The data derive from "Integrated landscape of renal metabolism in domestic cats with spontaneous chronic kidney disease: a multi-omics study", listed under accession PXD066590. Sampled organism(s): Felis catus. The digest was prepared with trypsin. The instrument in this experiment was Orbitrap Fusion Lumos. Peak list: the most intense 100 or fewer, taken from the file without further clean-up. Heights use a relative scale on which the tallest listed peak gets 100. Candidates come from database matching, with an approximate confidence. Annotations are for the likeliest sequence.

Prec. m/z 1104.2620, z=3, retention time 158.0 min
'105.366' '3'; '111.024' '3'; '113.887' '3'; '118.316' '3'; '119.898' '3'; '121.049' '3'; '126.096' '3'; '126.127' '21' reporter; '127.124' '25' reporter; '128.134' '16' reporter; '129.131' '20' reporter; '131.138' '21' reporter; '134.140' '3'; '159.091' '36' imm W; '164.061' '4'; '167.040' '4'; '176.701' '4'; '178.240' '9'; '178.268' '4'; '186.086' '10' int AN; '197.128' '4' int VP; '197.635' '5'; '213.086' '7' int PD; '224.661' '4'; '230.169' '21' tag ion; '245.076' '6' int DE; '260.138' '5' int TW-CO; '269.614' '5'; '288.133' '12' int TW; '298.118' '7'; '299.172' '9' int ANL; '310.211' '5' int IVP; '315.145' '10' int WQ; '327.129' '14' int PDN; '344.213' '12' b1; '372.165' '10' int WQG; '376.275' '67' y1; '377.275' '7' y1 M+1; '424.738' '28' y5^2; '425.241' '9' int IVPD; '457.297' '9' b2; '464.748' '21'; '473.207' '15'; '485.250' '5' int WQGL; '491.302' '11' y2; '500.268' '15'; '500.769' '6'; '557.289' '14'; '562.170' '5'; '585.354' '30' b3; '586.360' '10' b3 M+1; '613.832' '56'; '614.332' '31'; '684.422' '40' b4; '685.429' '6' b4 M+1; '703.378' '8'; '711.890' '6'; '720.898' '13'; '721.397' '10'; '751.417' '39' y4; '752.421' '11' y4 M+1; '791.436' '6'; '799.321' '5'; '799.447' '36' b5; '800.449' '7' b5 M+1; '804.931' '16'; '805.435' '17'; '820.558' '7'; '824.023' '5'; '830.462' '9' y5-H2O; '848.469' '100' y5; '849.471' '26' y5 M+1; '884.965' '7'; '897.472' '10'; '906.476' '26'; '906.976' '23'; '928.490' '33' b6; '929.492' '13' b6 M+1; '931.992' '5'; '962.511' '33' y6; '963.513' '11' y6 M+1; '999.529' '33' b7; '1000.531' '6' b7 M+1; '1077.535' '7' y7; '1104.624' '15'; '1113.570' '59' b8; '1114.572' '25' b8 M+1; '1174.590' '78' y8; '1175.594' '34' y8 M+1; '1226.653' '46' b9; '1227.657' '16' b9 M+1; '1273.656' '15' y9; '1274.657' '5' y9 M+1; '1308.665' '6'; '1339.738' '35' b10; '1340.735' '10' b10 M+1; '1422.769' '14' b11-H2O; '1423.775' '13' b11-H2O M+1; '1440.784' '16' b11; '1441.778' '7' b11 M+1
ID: (tmt)-NIQVDEANLLTWQGLIVPDNPPYDK(tmt)
How sure: firm
Calculated monoisotopic mass: 3309.7651 Da | Precursor error: -0.3 ppm | Bond coverage: 19 of 24 | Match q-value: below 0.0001 | Residues the ladder does not order: W12-I16, P22-Y23